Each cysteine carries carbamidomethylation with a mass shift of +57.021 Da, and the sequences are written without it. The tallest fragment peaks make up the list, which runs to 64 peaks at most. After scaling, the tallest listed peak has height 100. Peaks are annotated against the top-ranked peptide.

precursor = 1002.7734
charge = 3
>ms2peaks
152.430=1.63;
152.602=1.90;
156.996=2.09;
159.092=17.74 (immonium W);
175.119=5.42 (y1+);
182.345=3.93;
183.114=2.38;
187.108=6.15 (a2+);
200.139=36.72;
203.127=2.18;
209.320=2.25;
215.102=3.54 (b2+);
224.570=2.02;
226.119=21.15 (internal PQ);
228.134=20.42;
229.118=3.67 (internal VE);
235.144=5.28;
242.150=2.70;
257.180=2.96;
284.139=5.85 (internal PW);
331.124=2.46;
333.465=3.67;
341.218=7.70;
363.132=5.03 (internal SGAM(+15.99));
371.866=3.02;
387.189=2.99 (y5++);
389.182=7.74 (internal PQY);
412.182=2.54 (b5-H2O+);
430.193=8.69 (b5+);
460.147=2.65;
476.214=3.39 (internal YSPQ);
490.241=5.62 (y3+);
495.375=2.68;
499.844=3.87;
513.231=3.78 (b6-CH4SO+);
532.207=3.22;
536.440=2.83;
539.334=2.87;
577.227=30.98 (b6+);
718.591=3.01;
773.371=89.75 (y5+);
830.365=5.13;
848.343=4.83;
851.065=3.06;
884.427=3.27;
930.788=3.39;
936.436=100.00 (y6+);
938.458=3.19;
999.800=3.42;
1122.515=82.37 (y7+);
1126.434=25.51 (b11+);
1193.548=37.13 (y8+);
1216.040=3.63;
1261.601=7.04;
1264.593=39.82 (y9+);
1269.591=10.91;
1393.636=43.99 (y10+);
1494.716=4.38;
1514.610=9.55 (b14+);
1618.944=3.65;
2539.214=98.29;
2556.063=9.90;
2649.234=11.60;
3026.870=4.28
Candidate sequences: {"DVSGAM(+15.99)PDSYSPQYVEAAWYPWWER": "99%"}
Modifications: oxidation on M6
Formula: C139H184N32O42S
Precursor mass error: +0.6 ppm
Intensity explained: 65%
Bonds covered: 13 of 24
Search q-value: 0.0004
From protein: Valine--tRNA ligase (Vars1, Q9Z1Q9)
Order taken from the database: D1-V2, S3-A5, P7-S11, P12-Y14, P21-W22, W23-E24

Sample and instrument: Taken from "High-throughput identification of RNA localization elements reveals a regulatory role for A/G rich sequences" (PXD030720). Species sampled: Mus musculus. Recorded for this sample: material: RNA pull-down eluate from differentiated neuronal cell lysate; extract: desthiobiotinylated RNA affinity purification. Digestion enzyme: trypsin. Spectra were acquired on Q Exactive HF. Note that fragments of known charge are reported as if singly charged.